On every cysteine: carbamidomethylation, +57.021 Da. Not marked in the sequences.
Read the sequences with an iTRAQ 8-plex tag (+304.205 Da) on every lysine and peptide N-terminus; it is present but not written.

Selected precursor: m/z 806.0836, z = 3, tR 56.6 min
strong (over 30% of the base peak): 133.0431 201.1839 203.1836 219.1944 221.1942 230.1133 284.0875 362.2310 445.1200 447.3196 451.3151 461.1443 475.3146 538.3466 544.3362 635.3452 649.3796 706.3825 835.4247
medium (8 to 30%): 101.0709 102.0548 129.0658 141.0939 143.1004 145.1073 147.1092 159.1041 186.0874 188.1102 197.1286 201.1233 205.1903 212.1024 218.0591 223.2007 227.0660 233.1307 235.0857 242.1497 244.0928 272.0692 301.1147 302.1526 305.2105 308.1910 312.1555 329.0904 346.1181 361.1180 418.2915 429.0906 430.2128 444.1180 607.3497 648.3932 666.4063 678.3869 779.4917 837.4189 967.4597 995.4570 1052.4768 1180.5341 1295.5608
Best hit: GLCAECGQDLTQLQSK
Certainty: 99%
Modified residues: only the fixed ones | Formula: C86[13C]14H170N28[15N]2O34S2 | Theoretical neutral mass: 2415.2348 Da | Mass error: -2.4 ppm | Matched intensity: 61% | Cleavages seen: 13 of 15 | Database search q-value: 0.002 | From protein: RNA polymerase II subunit A C-terminal domain phosphatase (Ctdp1, A0A0G2K0J7) | Position in protein: 179-194 | Residues whose order the peaks leave open: L10-Q12
Ions assigned: imm. Q 101.0709, imm. E 102.0548, imm. C(cam) 133.0431, internal GQ 186.0874, internal TQ-H2O 212.1024, internal CG 218.0591, internal TQ 230.1133, internal QL 242.1497, internal QD 244.0928, internal GQD 301.1147, cleaved tag 305.2105, internal CGQ 346.1181, internal CAE 361.1180, b1+ 362.2310, a2+ 447.3196, y1+ 451.3151, internal CGQD 461.1443, b2+ 475.3146, y2+ 538.3466, a3+ 607.3497, b3+ 635.3452, y3-H2O+ 648.3932, y3-NH3+ 649.3796, y3+ 666.4063, a4+ 678.3869, b4+ 706.3825, y4+ 779.4917, b5+ 835.4247, a6+ 967.4597, b6+ 995.4570, b7+ 1052.4768, b8+ 1180.5341, b9+ 1295.5608

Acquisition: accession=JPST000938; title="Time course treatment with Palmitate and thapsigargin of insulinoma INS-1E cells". Taxonomy: Rattus rattus. The sample: material: INS-1E insulinoma cells; strain: INS-1E. The digesting enzyme was trypsin. The instrument in this experiment was LTQ Orbitrap Velos; ions were fragmented by HCD.